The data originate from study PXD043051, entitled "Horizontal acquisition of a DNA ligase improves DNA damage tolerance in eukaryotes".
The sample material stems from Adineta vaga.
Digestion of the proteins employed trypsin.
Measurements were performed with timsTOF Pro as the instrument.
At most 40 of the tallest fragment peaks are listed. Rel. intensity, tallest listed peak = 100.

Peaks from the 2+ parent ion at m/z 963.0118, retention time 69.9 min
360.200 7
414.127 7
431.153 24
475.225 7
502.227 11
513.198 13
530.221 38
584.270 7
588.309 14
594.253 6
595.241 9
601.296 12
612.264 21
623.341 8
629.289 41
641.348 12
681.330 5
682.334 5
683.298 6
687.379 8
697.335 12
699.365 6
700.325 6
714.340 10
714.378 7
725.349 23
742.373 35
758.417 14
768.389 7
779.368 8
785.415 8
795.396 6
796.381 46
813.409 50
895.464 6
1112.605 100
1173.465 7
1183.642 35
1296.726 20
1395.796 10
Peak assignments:
y3+: 360.200
y4+: 475.225
y5+: 588.309
y6+: 687.379
y7+: 758.417
y11+: 1112.605
y12+: 1183.642
y13+: 1296.726
y14+: 1395.796
b4+: 431.153
b5+: 530.221
b6+: 629.289
b7+: 742.373
b8+: 813.409
b4-NH3+: 414.127
b5-NH3+: 513.198
b6-NH3+: 612.264
b7-NH3+: 725.349
b8-H2O+: 795.396
b8-NH3+: 796.381
a5+: 502.227
a6+: 601.296
a7+: 714.378
a8+: 785.415
Peptide call: NNSDVVLAPGSIAVLDQGR
ID confidence: firm, 99%
Runners-up: none in contention
Calculated monoisotopic mass: 1924.0014 Da | Precursor mass error: +4.0 ppm | Cleavages seen: 10 of 18 | Neutral mass: 1924.009 Da